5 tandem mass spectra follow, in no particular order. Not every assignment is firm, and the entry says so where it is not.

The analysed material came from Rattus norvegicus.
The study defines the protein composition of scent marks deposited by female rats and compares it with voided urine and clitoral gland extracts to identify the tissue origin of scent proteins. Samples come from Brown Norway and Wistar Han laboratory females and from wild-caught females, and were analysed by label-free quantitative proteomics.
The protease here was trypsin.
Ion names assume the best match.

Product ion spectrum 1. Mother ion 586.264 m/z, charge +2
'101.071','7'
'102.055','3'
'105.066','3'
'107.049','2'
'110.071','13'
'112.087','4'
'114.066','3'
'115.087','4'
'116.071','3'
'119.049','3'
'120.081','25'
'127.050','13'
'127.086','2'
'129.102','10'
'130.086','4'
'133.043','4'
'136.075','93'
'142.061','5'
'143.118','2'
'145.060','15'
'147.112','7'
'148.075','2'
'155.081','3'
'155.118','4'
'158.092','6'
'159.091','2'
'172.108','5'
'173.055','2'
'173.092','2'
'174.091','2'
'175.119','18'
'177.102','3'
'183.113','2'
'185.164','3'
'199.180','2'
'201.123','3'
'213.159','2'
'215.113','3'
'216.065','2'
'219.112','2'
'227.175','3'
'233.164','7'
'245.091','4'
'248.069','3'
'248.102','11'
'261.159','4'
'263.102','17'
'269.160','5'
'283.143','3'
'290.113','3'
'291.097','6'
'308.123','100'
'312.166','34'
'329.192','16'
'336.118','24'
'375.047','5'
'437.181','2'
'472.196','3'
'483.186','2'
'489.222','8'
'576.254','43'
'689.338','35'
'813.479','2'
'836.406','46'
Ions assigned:
ion	m/z
y1+ +R	175.12
y3+ +PG	329.19
y4+ +C[Carbamidomethyl]	489.22
y5+ +S	576.25
y6+ +I	689.34
y7+ +F	836.41
b1+ +[Carbamidomethyl]-D	173.06
b2+ +Y	336.12
b3+ +F	483.19
y1-NH3+	158.09
y2-NH3+	215.11
y3-NH3+	312.17
y4-NH3+	472.20
a1+	145.06
a2+	308.12
internal PG-CO	127.09
internal PG	155.08
internal IS-H2O	183.11
internal IS	201.12
internal FI-CO	233.16
internal SC[Carbamidomethyl]	248.07
internal FI	261.16
imm R-NH3	112.09
imm F	120.08
imm C(cam)	133.04
imm Y	136.08
Peptide candidates:
1. [Carbamidomethyl]-DYFISC[Carbamidomethyl]PGR (likely, 80%)
2. D[Carbamidomethyl]YFISC[Carbamidomethyl]PGR (unlikely, 10%)
Species: Rattus norvegicus

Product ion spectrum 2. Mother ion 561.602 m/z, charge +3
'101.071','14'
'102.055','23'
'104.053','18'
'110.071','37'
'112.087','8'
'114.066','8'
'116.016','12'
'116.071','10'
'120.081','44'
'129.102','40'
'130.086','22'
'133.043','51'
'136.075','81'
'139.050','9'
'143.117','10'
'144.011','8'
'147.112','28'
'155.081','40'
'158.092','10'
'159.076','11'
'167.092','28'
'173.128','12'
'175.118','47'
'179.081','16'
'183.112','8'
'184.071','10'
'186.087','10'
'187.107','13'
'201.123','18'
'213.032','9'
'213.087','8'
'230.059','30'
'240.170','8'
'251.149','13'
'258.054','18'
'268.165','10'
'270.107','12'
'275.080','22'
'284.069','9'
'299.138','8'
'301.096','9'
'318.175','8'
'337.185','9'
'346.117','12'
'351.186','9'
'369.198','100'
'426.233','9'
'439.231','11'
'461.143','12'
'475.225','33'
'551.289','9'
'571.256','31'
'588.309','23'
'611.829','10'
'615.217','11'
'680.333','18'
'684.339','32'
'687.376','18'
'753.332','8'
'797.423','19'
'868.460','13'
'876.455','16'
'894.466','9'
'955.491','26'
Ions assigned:
ion	m/z
y1+ +R	175.12
y2+ +H[Carbamidomethyl]	369.20
y4+ +SD	571.26
y5+ +L	684.34
y6+ +L	797.42
y7+ +A	868.46
y8+ +S	955.49
y11++ +PGL	611.83
b2+ +C[Carbamidomethyl]N	275.08
b3+ +A	346.12
b4+ +D	461.14
b6+ +PG	615.22
y1-NH3+	158.09
y2-H2O+	351.19
b2-NH3+	258.05
a1+	133.04
internal PGL	268.17
internal DPG	270.11
internal PGLSA	426.23
imm H	110.07
imm R-NH3	112.09
Peptide candidates:
1. C[Carbamidomethyl]NADPGLSALLSDH[Carbamidomethyl]R (probable, 90%)
Formula: C68H111N23O25S
Species: Rattus norvegicus
Residues whose order the peaks leave open: C1-N2, P5-G6, S12-D13

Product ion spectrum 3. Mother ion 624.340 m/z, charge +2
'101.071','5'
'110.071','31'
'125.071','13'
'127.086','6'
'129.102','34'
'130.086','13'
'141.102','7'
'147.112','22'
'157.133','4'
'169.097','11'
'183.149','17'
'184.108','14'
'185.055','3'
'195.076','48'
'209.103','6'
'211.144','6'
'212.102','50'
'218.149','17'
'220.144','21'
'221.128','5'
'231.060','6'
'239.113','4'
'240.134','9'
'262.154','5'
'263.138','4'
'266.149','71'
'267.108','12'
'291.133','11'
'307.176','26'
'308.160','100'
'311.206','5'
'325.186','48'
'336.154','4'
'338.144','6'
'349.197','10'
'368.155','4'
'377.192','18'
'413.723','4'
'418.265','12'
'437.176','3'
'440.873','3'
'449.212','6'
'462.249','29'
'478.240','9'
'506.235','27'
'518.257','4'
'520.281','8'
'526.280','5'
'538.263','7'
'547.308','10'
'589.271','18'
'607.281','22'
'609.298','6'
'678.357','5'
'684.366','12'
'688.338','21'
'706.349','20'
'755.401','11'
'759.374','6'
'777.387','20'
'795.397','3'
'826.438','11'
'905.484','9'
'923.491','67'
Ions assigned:
ion	m/z
y1+ +K	147.11
y2+ +A	218.15
y4+ +TV	418.27
y5+ +E	547.31
y6+ +H	684.37
y7+ +A	755.40
y8+ +A	826.44
y8++	413.72
y9+ +P	923.49
y9++	462.25
b2+ +NP	212.10
b3+ +L	325.19
y1-H2O+	129.10
y1-NH3+	130.09
y9-H2O+	905.48
b2-NH3+	195.08
b3-H2O+	307.18
b3-NH3+	308.16
a2+	184.11
internal PA-CO	141.10
internal PA	169.10
internal PL-CO	183.15
internal AH	209.10
internal PL	211.14
internal HE-CO	239.11
internal PAA	240.13
internal HE	267.11
internal AHE	338.14
internal HET	368.16
internal PAAH	377.19
internal PAAHE	506.24
internal PAAHET	607.28
imm H	110.07
Peptide candidates:
1. NPLPAAHETVAK (confident, 99%)
Formula: C55H90N16O17
Species: Rattus norvegicus
Residues whose order the peaks leave open: N1-P2, T9-V10

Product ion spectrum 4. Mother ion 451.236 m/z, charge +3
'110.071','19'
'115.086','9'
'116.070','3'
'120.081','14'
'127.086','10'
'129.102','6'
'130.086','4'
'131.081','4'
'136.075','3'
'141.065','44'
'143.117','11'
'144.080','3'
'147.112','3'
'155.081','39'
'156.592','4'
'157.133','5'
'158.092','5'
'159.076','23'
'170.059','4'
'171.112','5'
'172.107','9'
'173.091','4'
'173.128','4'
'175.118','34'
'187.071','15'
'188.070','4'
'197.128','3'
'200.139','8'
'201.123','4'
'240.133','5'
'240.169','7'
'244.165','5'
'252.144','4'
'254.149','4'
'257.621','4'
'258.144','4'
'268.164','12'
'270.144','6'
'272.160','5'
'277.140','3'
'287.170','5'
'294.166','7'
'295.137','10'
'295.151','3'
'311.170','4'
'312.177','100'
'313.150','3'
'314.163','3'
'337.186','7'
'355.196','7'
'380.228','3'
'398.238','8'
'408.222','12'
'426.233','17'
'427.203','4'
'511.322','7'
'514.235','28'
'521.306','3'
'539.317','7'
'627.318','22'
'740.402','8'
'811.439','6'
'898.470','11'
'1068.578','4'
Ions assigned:
ion	m/z
y1+ +R	175.12
y2+ +H	312.18
y2++	156.59
y3+ +D	427.20
y4+ +S	514.24
y4++	257.62
y5+ +L	627.32
y5++	314.16
y6+ +L	740.40
y7+ +A	811.44
y8+ +S	898.47
y10+ +GL	1068.58
b2+ +AD	187.07
y1-NH3+	158.09
y2-H2O+	294.17
y2-NH3+	295.15
a2+	159.08
internal PG-CO	127.09
internal GL-CO	143.12
internal PG	155.08
internal GL	171.11
internal LS-CO	173.13
internal LS	201.12
internal GLS-H2O	240.13
internal LSA-H2O	254.15
internal GLS	258.14
internal PGL	268.16
internal LSA	272.16
internal PGLS	355.20
internal PGLSA	426.23
internal PGLSAL	539.32
imm H	110.07
Peptide candidates:
1. ADPGLSALLSDHR (confident, 99%)
Formula: C57H94N18O20
Species: Rattus norvegicus
Residues whose order the peaks leave open: A1-D2, G4-L5

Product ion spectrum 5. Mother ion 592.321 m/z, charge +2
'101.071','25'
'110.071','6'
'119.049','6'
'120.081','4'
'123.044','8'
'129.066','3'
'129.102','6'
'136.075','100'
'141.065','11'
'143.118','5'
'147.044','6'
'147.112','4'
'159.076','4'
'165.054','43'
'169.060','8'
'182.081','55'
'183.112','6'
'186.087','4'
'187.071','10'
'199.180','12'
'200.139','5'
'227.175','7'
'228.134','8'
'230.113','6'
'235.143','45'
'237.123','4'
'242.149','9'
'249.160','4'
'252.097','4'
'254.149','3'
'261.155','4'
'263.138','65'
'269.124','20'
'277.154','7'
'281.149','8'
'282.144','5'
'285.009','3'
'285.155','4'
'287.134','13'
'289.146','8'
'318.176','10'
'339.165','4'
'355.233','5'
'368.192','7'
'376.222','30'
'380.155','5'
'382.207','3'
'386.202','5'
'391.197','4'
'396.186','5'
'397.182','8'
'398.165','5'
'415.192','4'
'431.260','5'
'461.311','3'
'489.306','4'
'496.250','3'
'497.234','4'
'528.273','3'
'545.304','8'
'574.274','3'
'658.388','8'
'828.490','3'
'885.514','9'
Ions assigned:
ion	m/z
y1+ +Y	182.08
y2+ +V	281.15
b2+ +VY	263.14
b3+ +L	376.22
b4+ +I	489.31
y3-H2O+	391.20
a2+	235.14
a4+	461.31
internal GT-H2O	141.07
internal GT	159.08
internal QG	186.09
internal LI-CO	199.18
internal QV-CO	200.14
internal LI	227.18
internal QV	228.13
internal TQ	230.11
internal IQ	242.15
internal YL-CO	249.16
internal QGT-H2O	269.12
internal YL	277.15
internal QGT	287.13
internal LIQ	355.23
internal GTQV	386.20
internal QGTQ	415.19
imm Q	101.07
imm Y	136.08
Peptide candidates:
1. VYLIQGTQVY (confident, 98%)
Formula: C56H86N12O16
Species: Rattus norvegicus
Residues whose order the peaks leave open: V1-Y2, Q5-Q8